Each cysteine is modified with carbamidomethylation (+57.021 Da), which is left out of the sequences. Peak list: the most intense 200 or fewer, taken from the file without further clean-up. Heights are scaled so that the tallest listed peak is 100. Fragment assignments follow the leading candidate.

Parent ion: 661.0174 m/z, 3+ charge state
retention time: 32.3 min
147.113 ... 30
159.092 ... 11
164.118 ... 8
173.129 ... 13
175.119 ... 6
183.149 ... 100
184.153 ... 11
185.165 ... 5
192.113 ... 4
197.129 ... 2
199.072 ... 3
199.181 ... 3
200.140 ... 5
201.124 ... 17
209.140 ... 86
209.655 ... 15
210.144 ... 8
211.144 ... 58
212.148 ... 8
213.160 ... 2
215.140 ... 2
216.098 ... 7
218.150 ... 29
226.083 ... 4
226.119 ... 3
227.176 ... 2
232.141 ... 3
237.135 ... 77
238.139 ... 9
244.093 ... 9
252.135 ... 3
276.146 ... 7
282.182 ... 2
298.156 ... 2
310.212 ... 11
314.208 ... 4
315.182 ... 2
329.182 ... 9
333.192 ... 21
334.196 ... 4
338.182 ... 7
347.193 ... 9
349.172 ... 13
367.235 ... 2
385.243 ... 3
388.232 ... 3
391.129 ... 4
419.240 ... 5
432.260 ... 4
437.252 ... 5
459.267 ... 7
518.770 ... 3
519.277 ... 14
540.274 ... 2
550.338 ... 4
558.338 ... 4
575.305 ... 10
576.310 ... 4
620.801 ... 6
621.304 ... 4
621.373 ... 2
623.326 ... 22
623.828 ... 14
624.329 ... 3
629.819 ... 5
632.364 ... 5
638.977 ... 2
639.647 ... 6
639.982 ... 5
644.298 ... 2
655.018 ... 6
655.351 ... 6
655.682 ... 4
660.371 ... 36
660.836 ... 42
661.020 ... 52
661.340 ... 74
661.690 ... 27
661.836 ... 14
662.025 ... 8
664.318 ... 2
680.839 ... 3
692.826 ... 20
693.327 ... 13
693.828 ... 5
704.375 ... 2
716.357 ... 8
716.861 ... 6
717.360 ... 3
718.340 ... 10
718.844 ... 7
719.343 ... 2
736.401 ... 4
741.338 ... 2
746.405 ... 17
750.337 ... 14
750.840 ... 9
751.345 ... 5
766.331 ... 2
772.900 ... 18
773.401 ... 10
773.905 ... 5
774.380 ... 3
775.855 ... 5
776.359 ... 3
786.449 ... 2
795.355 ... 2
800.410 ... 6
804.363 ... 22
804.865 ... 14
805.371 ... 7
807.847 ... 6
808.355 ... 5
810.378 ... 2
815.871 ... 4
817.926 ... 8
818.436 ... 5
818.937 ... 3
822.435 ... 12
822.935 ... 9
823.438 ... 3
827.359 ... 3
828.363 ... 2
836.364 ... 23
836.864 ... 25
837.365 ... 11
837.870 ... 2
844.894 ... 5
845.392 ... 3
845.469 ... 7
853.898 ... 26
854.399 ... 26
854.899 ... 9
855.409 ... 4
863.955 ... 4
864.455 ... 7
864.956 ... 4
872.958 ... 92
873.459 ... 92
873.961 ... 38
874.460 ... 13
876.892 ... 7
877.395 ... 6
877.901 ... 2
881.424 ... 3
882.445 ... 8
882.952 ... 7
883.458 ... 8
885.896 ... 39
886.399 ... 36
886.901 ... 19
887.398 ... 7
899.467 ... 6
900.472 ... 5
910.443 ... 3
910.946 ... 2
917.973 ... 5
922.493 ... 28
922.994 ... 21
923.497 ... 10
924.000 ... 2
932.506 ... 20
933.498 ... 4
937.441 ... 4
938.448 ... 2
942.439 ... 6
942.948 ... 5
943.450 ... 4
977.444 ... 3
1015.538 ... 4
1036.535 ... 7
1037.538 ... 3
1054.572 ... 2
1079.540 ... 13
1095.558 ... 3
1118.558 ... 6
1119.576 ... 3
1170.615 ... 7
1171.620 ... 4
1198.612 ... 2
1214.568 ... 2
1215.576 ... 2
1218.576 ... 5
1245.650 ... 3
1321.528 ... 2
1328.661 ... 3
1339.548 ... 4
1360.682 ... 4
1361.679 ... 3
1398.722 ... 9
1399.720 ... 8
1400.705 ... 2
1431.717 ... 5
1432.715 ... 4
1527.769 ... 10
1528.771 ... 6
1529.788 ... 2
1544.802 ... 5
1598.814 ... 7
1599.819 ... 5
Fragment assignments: 147.113 y1 +K, 218.150 y2 +A, 347.193 y3 +E, 575.305 y5 +LD, 1245.650 y12, 623.326 y12^2+, 1360.682 y13 +D, 680.839 y13^2+, 1431.717 y14 +A, 716.357 y14^2+, 1544.802 y15 +L, 772.900 y15^2+, 822.435 y16^2+ +V, 872.958 y17^2+ +T, 922.493 y18^2+ +V, 237.135 b2 +HV, 338.182 b3 +T, 437.252 b4 +V, 550.338 b5 +L, 621.373 b6 +A, 736.401 b7 +D, 817.926 b16^2+, 882.445 b17^2+ +E, 917.973 b18^2+ +A, 200.140 y2-18, 201.124 y2-17, 329.182 y3-18, 1527.769 y15-17, 863.955 y17-18^2+, 419.240 b4-18, 209.140 a2, 655.018 precursor-18^3+, 661.020 precursor^3+, 185.165 internal VL-28, 213.160 internal VL, 314.208 internal TVL, 385.243 internal TVLA, 210.144 a2 13C, 238.139 b2 13C, 576.310 y5 13C, 623.828 y12^2+ 13C, 624.329 y12^2+ 13C2, 655.351 precursor-18^3+ 13C, 655.682 precursor-18^3+ 13C2, 716.861 y14^2+ 13C, 717.360 y14^2+ 13C2, 773.401 y15^2+ 13C, 773.905 y15^2+ 13C2, 822.935 y16^2+ 13C, 823.438 y16^2+ 13C2, 864.455 y17-18^2+ 13C, 864.956 y17-18^2+ 13C2, 873.459 y17^2+ 13C, 873.961 y17^2+ 13C2, 874.460 y17^2+ 13C3, 882.952 b17^2+ 13C, 883.458 b17^2+ 13C2, 922.994 y18^2+ 13C, 923.497 y18^2+ 13C2, 924.000 y18^2+ 13C3, 1361.679 y13 13C, 1432.715 y14 13C, 1528.771 y15-17 13C
Assignment: HVTVLADTAIRGGDLDEAK, 99%
PTMs: none; Mass error: +1.4 ppm; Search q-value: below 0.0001; Source protein: ATP synthase epsilon chain (atpC, Q0K5M8); Position in protein: 75-93; Organism: Cupriavidus necator; Measured neutral mass: 1980.030 Da
Probable co-eluting peptide: GM[Oxidation]GGAM[Oxidation]DLVAGVGR (2+), giving 175.119 y1, 232.141 y2, 388.232 y4, 459.267 y5, 558.338 y6, 786.449 y8, 1118.558 y12

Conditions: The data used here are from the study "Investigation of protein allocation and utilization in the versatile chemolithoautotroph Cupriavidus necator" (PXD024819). Species: Cupriavidus necator H16. Conditions of this sample: strain: H16 (DSM 428); genome: GCA_000009285.2; material: whole cells; setting: chemostat steady state; medium: minimal medium, ammonium limitation (fructose carbon source); dilution rate: 0.25 per hour. Enzyme: trypsin. The instrument was Q Exactive HF, and the fragmentation method was HCD.